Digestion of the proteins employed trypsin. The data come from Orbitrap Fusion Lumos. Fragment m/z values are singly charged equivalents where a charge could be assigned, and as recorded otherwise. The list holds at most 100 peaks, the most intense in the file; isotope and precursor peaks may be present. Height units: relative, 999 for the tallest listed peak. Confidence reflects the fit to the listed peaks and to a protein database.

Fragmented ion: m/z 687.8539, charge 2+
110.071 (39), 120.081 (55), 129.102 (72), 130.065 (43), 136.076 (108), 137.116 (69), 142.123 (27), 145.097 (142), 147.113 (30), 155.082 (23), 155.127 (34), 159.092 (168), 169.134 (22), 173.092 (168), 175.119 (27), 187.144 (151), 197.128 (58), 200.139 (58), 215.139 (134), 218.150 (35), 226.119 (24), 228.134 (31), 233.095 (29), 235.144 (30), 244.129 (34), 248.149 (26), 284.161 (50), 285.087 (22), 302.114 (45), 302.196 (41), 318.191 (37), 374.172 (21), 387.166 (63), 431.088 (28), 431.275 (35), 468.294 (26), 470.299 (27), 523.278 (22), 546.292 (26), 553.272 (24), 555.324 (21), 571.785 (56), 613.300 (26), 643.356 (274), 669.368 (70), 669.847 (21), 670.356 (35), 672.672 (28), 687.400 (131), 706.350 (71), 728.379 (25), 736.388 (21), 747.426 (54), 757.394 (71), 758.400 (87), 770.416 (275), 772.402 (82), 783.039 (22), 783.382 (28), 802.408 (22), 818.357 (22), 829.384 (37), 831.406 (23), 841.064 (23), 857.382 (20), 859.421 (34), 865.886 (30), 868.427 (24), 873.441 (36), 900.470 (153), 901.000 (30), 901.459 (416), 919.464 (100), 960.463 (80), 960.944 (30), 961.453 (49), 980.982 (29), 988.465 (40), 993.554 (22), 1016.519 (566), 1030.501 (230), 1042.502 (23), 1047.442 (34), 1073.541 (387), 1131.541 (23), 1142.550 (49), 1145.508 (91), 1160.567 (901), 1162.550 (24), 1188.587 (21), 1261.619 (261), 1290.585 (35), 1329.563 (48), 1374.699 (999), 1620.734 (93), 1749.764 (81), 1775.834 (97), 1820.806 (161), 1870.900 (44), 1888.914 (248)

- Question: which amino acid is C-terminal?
  Lysine, i.e. K.

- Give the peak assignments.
  1374.699: precursor, 1160.567: y10, 1016.519: y8, 901.459: y7-H2O, 1073.541: y9, 643.356: y5, 1261.619: y11, 187.144: a2, 215.139: b2, 136.076: Y immonium, 919.464: y7, 772.402: y6, 137.116: y1-H2O, 197.128: b2-H2O, 571.785: y10-H2O^2+, 120.081: F immonium, 284.161: b3-H2O, 318.191: y2, 431.275: y3, 155.127: y1, 155.082: int GP, 374.172: int PFE

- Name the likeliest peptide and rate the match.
  ITSGPFEPDLYK(+8)
Match confidence: 0.99
Also possible: none close